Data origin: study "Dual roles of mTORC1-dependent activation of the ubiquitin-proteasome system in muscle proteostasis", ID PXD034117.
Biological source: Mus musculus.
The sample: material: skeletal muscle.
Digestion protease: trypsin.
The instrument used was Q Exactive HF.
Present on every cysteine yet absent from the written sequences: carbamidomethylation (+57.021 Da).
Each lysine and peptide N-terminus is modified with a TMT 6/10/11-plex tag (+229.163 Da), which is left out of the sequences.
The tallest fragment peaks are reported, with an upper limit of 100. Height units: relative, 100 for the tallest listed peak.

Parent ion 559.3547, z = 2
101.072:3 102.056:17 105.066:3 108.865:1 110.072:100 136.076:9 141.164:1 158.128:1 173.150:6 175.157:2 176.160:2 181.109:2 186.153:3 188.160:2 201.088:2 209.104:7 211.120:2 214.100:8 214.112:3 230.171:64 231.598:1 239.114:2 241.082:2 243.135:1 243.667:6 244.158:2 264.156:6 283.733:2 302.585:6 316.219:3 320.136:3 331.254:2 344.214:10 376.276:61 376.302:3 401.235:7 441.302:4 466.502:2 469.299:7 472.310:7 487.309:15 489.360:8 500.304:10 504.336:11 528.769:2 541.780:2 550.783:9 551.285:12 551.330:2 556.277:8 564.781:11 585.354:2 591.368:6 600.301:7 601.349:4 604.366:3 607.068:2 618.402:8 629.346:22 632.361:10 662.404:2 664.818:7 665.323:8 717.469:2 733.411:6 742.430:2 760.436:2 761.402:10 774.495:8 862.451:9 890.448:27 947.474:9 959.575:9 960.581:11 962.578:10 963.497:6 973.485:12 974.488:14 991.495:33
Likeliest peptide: GGGDILK (confidence 0.75)
Precursor neutral mass: 1116.695 Da
Peak annotations: 230.171: cleaved tag; 316.219: a2; 344.214: b2; 376.276: y1; 401.235: b3; 489.360: y2; 601.349: a5; 629.346: b5; 717.469: y4; 742.430: b6; 774.495: y5